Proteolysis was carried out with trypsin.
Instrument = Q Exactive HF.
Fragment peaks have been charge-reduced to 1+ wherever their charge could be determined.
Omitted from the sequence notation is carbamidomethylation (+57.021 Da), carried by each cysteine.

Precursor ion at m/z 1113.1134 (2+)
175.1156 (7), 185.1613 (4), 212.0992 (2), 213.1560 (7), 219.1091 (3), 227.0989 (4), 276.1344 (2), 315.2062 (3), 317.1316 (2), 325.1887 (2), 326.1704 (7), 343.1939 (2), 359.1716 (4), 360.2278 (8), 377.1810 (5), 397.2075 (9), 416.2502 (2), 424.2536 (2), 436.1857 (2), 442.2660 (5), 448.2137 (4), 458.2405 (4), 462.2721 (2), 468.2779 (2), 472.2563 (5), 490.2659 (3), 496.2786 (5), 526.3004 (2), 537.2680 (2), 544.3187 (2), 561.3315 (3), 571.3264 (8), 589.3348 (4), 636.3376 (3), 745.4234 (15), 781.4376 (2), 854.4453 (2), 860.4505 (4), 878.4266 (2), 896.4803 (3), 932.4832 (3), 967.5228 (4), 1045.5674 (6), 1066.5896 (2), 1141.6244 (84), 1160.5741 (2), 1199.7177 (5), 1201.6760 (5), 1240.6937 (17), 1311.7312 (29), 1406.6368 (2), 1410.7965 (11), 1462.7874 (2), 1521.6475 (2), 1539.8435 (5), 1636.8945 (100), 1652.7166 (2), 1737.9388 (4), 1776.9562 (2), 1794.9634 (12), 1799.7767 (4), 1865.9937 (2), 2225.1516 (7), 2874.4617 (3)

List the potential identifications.
LVFAGTPEVAVPALDALIASDR, almost certain

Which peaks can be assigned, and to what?
276.1344 internal FAG | 326.1704 internal PEV | 359.1716 y3-H2O | 360.2278 b3 | 377.1810 y3 | 397.2075 internal PEVA | 448.2137 y4 | 496.2786 internal PEVAV | 571.3264 b6-H2O | 589.3348 b6 | 745.4234 y7 | 860.4505 y8 | 896.4803 b9-H2O | 967.5228 b10-H2O | 1066.5896 b11-H2O | 1141.6244 y11 | 1240.6937 y12 | 1311.7312 y13 | 1410.7965 y14 | 1462.7874 b15-H2O | 1539.8435 y15 | 1636.8945 y16 | 1737.9388 y17 | 1776.9562 y18-H2O | 1794.9634 y18 | 1865.9937 y19

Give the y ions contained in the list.
y3, y4, y7, y8, y11, y12, y13, y14, y15, y16, y17, y18 and y19.

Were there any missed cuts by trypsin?
No site was missed.